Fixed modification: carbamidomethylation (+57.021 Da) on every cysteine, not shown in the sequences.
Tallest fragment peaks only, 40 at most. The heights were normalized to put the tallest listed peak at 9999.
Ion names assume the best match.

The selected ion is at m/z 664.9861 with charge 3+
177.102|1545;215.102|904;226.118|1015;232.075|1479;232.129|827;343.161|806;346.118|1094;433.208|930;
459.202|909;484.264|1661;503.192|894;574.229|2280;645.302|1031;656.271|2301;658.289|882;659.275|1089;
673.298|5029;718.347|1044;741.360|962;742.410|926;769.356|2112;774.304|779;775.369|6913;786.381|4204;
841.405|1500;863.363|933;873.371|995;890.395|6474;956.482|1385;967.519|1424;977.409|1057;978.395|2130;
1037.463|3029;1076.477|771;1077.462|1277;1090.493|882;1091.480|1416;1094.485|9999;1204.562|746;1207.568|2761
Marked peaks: 215.102 [y2-NH3], 232.075 [b2], 232.129 [y2], 343.161 [y3-NH3], 346.118 [b3], 433.208 [internal LGFD], 459.202 [b4], 503.192 [internal CNLD], 574.229 [b5], 645.302 [a6], 656.271 [b6-NH3], 673.298 [b6], 718.347 [y6], 769.356 [b7-NH3], 775.369 [y7], 786.381 [b7], 873.371 [y8-NH3], 890.395 [y8], 956.482 [b9], 1037.463 [y9], 1076.477 [y10-H2O], 1077.462 [y10-NH3], 1094.485 [y10], 1207.568 [y11]
Peptide: ACNLDVILGFDGSRDQNV [0.99]
Molecular formula: C83H133N25O30S | Calculated monoisotopic mass: 1991.9371 Da | Mass error: -0.3 ppm | Backbone bonds with an ion: 12 of 17 | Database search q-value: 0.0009 | From protein: Collagen alpha-3(VI) chain (COL6A3, P12111) | Protein positions: 1834-1851 | Species: Homo sapiens | Order taken from the database: A1-C2, S13-Q16, N17-V18

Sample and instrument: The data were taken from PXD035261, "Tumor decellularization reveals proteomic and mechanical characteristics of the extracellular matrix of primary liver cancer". Sample origin: Homo sapiens. The peptides result from digestion with trypsin. The mass spectrometer used was Orbitrap Fusion Lumos, with HCD as the fragmentation method.